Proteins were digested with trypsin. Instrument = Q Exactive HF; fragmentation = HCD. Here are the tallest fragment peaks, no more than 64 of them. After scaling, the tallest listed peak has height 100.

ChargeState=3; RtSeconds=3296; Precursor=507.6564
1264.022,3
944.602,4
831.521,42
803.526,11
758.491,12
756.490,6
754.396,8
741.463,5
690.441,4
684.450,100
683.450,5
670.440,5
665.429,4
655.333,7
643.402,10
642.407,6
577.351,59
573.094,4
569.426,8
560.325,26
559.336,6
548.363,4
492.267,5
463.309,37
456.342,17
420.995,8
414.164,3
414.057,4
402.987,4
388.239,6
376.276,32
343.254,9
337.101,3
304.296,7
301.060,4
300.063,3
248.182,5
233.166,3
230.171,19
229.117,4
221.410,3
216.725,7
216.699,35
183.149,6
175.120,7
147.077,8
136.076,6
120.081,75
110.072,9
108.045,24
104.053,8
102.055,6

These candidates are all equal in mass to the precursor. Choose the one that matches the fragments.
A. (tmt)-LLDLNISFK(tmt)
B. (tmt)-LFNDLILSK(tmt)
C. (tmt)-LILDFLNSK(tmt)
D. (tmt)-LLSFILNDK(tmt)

C, namely (tmt)-LILDFLNSK(tmt). b and y ions with a match: 4 for A, 3 for B, 10 for C and 6 for D.

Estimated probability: 99%
What each peak is:
m/z 120.08: imm. F
m/z 229.12: int(LD)
m/z 230.17: intact tag
m/z 343.25: b1
m/z 376.28: y1
m/z 456.34: b2
m/z 463.31: y2
m/z 559.34: y3-H2O
m/z 560.33: y3-NH3
m/z 569.43: b3
m/z 577.35: y3
m/z 684.45: b4
m/z 690.44: y4
m/z 803.53: a5
m/z 831.52: b5
m/z 944.60: b6